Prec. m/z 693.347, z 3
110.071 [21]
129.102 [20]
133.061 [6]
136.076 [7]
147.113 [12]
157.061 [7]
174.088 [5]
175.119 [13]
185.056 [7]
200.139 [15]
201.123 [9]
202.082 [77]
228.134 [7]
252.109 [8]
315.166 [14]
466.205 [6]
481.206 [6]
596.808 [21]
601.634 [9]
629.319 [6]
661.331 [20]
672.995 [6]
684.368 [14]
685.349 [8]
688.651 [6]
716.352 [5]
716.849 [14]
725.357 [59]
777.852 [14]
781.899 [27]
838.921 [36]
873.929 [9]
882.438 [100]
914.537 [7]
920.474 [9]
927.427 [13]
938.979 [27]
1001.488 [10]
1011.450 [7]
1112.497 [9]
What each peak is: 175.119 is y1; 596.808 is y10(2+); 661.331 is y11(2+); 725.357 is y12(2+); 781.899 is y13(2+); 838.921 is y14(2+); 882.438 is y15(2+); 938.979 is y16(2+); 202.082 is b2; 315.166 is b3; 629.319 is b6; 716.352 is y12-H2O(2+); 716.849 is y12-NH3(2+); 873.929 is y15-NH3(2+); 185.056 is b2-NH3; 174.088 is a2; 200.139 is int. NI-CO; 201.123 is int. IS; 228.134 is int. NI; 136.076 is Y immonium
Interpretation: SNISNIQEGSPQSLYRER
Confidence: good
Modified residues: none
Monoisotopic mass: 2077.0188 Da
Bonds covered: 8 of 17
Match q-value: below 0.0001
Precursor neutral mass: 2077.019 Da
Order taken from the database: S1-N2, G9-E17

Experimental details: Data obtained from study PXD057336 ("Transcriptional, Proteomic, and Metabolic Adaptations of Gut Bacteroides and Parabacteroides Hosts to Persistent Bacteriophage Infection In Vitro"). Protease for the digest: trypsin. How were the spectra acquired? On Orbitrap Exploris 480, using HCD.